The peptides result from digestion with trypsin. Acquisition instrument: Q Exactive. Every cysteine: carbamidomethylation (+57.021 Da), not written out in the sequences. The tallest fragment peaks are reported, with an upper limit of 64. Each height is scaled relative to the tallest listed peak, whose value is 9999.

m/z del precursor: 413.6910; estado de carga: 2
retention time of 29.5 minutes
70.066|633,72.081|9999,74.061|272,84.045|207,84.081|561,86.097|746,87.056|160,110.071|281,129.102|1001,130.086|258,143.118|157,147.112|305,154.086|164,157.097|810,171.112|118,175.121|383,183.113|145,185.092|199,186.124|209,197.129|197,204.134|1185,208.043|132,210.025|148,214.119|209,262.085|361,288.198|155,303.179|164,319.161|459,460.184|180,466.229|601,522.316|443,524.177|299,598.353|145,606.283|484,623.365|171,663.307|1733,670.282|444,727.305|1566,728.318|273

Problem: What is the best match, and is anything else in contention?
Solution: VGGM(ox)FDGK
Confidence in the match: secure, 99%

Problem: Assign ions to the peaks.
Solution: 147.112 y(1), 204.134 y(2), 319.161 y(3), 466.229 y(4), 670.282 y(6), 727.305 y(7), 157.097 b(2), 214.119 b(3), 130.086 y(1)-NH3, 606.283 y(6)-CH4SO, 663.307 y(7)-CH4SO, 129.102 a(2), 186.124 a(3), 262.085 GGM(ox) internal, 72.081 immonium V, 84.081 immonium K-NH3

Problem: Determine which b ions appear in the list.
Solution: b2 and b3.